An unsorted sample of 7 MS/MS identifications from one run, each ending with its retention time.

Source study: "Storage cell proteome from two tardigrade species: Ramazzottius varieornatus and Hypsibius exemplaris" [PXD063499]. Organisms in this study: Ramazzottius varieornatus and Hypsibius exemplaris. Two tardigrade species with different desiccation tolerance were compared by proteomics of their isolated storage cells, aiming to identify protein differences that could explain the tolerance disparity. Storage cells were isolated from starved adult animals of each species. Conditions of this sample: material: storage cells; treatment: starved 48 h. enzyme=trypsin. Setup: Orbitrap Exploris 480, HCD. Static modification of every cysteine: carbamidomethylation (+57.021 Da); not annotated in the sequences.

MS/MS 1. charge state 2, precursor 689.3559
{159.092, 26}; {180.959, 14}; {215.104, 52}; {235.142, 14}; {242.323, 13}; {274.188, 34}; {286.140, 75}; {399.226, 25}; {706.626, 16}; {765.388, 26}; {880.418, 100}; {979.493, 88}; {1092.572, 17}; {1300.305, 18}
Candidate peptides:
* VDALVDYVNDVR (99%)
Peak labels: 880.418 y7 | 979.493 y8 | 286.140 b3 | 215.104 b2 | 274.188 y2 | 765.388 y6 | 399.226 b4 | 1092.572 y9
RT: 90.3 min

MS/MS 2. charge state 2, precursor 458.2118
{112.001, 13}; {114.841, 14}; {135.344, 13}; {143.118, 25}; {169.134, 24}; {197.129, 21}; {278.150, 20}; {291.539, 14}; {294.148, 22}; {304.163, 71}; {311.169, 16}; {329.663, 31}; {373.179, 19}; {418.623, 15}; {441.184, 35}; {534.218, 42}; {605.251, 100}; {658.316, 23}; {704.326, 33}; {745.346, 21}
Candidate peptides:
* NPVADDER (98%)
Peak labels: 605.251 y5 | 304.163 y2 | 534.218 y4 | 704.326 y6 | 169.134 internal-PV-CO | 294.148 b3-NH3 | 197.129 internal-PV | 311.169 b3
RT: 20.0 min

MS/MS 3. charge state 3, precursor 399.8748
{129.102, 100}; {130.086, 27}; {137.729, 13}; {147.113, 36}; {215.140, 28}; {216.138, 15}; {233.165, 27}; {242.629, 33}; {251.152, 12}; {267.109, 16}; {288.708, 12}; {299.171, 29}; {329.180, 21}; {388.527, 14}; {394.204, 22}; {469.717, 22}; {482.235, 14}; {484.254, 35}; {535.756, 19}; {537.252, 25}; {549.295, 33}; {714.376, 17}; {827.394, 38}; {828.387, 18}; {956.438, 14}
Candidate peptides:
* KLEDDLHEAK (99%)
Peak labels: 129.102 y1-H2O | 827.394 y7 | 147.113 y1 | 484.254 y4 | 242.629 y4++ | 299.171 y5++ | 130.086 y1-NH3 | 394.204 p-NH3+++ | 469.717 y8-H2O++ | 329.180 y3-H2O | 714.376 b6 | 267.109 internal-HE | 956.438 y8 | 482.235 b8-NH3++ | 251.152 internal-LH
RT: 27.9 min

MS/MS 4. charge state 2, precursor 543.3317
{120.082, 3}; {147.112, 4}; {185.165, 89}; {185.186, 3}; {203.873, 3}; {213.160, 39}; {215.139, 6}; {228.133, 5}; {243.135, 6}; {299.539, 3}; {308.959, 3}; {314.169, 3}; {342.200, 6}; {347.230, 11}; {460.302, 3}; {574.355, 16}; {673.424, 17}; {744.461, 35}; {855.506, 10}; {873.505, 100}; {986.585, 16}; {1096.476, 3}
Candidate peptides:
* VLEAVNLSLK (99%)
Peak labels: 873.505 y8 | 185.165 a2 | 213.160 b2 | 744.461 y7 | 673.424 y6 | 574.355 y5 | 986.585 y9 | 347.230 y3 | 215.139 internal-LE-CO | 243.135 internal-LE | 342.200 b3 | 228.133 internal-NL | 147.112 y1 | 314.169 internal-LEA
RT: 76.7 min

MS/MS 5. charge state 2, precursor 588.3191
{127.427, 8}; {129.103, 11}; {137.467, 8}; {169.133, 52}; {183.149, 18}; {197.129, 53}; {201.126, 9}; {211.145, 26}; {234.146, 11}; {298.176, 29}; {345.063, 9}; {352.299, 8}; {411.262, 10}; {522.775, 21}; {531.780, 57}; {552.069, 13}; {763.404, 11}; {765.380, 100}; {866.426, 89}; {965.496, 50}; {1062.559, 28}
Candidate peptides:
* IPVTPSEAFSK (99%)
Peak labels: 765.380 y7 | 866.426 y8 | 531.780 y10++ | 197.129 internal-PV | 169.133 internal-PV-CO | 965.496 y9 | 298.176 internal-PVT | 1062.559 y10 | 211.145 b2 | 522.775 y10-H2O++ | 183.149 a2 | 234.146 y2 | 129.103 y1-H2O | 411.262 b4 | 201.126 internal-VT
RT: 63.4 min

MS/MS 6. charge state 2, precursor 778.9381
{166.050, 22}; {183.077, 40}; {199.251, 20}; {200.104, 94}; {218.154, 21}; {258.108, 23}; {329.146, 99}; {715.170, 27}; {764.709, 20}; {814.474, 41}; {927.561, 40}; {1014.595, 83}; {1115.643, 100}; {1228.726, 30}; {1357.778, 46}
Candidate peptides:
* AQELTSLNANLLAAK (99%)
Peak labels: 1115.643 y11 | 329.146 b3 | 200.104 b2 | 1014.595 y10 | 1357.778 y13 | 814.474 y8 | 183.077 b2-NH3 | 927.561 y9 | 1228.726 y12 | 258.108 internal-QE | 218.154 y2
RT: 83.6 min

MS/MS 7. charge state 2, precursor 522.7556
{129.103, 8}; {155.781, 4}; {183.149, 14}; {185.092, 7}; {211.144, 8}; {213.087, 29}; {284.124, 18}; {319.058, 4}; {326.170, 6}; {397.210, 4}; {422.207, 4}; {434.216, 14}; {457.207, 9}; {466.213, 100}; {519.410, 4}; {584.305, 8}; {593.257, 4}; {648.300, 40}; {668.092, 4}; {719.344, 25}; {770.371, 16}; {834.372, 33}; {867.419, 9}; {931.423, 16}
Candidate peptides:
* LPDAPEM(ox)QK (99%)
Peak labels: 466.213 y8++ | 648.300 y5 | 834.372 y7 | 213.087 internal-PD | 719.344 y6 | 284.124 internal-PDA | 770.371 y7-CH4SO | 931.423 y8 | 434.216 y8-CH4SO++ | 183.149 a2 | 867.419 y8-CH4SO | 457.207 y8-H2O++ | 584.305 y5-CH4SO | 129.103 y1-H2O | 211.144 b2 | 185.092 internal-PD-CO | 326.170 b3 | 422.207 y3 | 397.210 b4
RT: 32.5 min